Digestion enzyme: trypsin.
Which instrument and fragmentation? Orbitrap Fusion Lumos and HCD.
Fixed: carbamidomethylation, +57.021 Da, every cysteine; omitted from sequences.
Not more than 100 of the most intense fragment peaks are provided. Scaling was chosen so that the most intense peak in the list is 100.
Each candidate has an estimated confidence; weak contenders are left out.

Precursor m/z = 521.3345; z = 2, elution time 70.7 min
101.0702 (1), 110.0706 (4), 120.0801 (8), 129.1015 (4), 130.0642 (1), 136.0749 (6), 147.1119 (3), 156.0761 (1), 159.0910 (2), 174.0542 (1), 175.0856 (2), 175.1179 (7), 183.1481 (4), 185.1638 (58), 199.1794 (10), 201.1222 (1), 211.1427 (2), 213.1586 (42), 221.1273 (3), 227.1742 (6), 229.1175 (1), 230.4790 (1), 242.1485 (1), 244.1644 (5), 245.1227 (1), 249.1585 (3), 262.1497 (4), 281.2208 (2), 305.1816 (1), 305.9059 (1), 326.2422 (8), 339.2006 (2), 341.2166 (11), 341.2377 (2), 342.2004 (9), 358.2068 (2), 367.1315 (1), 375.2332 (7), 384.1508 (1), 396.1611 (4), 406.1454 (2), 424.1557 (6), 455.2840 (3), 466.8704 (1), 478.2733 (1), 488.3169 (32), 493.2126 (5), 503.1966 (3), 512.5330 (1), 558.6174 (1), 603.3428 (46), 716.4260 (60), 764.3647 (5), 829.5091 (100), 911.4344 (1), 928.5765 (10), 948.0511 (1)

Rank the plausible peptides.
LVILDILSR
Certainty: 0.99

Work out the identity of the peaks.
y1 at 175.1179; a2 at 185.1638; internal-IL-CO at 199.1794; internal-LS at 201.1222; b2 at 213.1586; internal-IL at 227.1742; internal-LD at 229.1175; y2-NH3 at 245.1227; y2 at 262.1497; b3 at 326.2422; internal-ILD at 342.2004; y3-NH3 at 358.2068; y3 at 375.2332; internal-ILDI at 455.2840; y4 at 488.3169; y5 at 603.3428; y6 at 716.4260; y7 at 829.5091; y8 at 928.5765

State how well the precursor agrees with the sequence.
The mass error is -4.7 ppm, as the calculated m/z is 521.3370.

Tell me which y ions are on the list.
y1, y2, y3, y4, y5, y6, y7 and y8.

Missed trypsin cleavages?
Zero.